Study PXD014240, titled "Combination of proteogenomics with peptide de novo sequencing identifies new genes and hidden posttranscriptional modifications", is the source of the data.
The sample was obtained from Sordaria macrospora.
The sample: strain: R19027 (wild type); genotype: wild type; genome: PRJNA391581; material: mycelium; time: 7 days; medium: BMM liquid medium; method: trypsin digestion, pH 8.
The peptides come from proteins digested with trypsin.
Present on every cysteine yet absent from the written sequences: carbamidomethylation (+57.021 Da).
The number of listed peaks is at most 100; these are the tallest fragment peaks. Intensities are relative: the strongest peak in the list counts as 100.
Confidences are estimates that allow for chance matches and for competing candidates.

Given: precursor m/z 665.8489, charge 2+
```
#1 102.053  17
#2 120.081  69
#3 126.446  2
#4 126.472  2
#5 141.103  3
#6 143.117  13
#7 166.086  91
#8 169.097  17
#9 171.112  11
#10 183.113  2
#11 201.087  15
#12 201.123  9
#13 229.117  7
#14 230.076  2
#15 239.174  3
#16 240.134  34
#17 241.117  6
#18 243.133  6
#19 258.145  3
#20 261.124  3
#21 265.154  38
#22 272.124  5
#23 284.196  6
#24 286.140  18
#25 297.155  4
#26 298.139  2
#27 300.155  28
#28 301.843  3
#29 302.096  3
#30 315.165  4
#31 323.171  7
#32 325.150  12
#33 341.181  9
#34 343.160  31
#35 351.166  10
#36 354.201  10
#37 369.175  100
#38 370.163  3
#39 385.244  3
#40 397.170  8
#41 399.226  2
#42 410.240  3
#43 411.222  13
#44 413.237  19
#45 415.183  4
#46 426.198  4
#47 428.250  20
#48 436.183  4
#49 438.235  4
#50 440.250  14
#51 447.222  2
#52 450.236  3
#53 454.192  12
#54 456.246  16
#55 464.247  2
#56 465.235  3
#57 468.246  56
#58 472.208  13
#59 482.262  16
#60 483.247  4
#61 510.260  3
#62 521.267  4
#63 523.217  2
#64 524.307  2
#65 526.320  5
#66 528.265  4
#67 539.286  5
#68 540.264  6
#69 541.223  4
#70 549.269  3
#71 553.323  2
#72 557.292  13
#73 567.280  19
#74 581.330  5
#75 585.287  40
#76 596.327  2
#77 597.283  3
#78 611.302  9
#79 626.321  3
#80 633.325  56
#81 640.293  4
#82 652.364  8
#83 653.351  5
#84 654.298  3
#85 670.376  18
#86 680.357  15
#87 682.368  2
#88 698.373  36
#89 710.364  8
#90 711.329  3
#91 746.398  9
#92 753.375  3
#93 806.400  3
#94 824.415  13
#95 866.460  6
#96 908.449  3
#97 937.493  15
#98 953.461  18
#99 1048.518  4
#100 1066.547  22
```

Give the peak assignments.
166.09 -> y1 +F, 265.15 -> y2 +V, 465.24 -> y4 +AE, 633.33 -> y6 +PA, 286.14 -> b3 +GDL, 343.16 -> b4 +G, 456.25 -> b5 +I, 585.29 -> b6 +E, 698.37 -> b7 +I, 866.46 -> b9 +PA, 937.49 -> b10 +A, 1066.55 -> b11 +E, 447.22 -> y4-H2O, 325.15 -> b4-H2O, 438.24 -> b5-H2O, 567.28 -> b6-H2O, 680.36 -> b7-H2O, 258.15 -> a3, 315.17 -> a4, 428.25 -> a5, 557.29 -> a6, 670.38 -> a7, 141.10 -> internal-PA-CO, 143.12 -> internal-LG-CO, 169.10 -> internal-PA, 171.11 -> internal-LG, 201.09 -> internal-AE, 201.12 -> internal-DL-CO, 229.12 -> internal-DL, 240.13 -> internal-PAA, 243.13 -> internal-IE, 272.12 -> internal-AAE, 284.20 -> internal-LGI, 300.16 -> internal-GIE, 369.18 -> internal-PAAE, 399.23 -> internal-DLGI, 411.22 -> internal-EIPA, 413.24 -> internal-LGIE, 468.25 -> internal-PAAEV, 120.08 -> immonium F

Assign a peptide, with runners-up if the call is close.
GDLGIEIPAAEVF (very strong, 99%)

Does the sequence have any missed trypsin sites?
There are none.

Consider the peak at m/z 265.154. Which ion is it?
What appears at m/z 265.154 is y2, namely the last 2 residues (VF), charge 1+.

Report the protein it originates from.
Pyruvate kinase (SMACR_04927, A0A8S8ZME6), residues 278 to 290.